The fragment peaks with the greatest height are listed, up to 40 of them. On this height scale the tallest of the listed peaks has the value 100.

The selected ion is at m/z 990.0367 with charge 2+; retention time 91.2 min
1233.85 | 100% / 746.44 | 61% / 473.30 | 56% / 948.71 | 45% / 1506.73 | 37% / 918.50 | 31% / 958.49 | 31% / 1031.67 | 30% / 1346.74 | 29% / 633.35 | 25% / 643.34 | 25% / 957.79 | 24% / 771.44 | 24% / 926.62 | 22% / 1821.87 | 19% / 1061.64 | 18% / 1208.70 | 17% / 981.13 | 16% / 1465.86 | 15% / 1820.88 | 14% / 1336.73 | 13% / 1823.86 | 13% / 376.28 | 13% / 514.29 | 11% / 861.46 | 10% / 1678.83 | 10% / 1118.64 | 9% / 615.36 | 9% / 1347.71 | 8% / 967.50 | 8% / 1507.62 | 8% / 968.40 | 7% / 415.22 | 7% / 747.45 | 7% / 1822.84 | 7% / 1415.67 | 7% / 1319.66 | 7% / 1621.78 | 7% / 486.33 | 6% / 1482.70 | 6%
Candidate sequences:
* (+229.16)-AGGVEQFISDIC(+57.02)PK(+229.16)	0.99
Chemical formula: C82[13C]8H145N19[15N]2O26S
Error: -0.6 ppm
Cleavages seen: 13 of 13
Species: Homo sapiens
Peptide ends: one end was not made by the enzyme
Stretches of unproven order: none
Peak labels:
mz,ion
746.44,y4
473.30,y2
948.71,y6
1506.73,b12
918.50,b7
1031.67,b8
1346.74,b11
633.35,y3
643.34,b5
771.44,b6
1061.64,y7
1208.70,y8
981.13,precursor-H2O++
1465.86,y10
1336.73,y9
376.28,y1
514.29,b4
861.46,y5
1678.83,y13
1118.64,b9
615.36,a5 or y3-H2O
1347.71,b11 isotope
1507.62,b12 isotope
415.22,b3
747.45,y4 isotope
1319.66,y9-NH3
1621.78,y12
486.33,a4

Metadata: Biological source: Homo sapiens. Proteins were proteolysed with trypsin. These are CID spectra acquired on Orbitrap Fusion Lumos. MS2 resolution: low (0.5 m/z tolerance).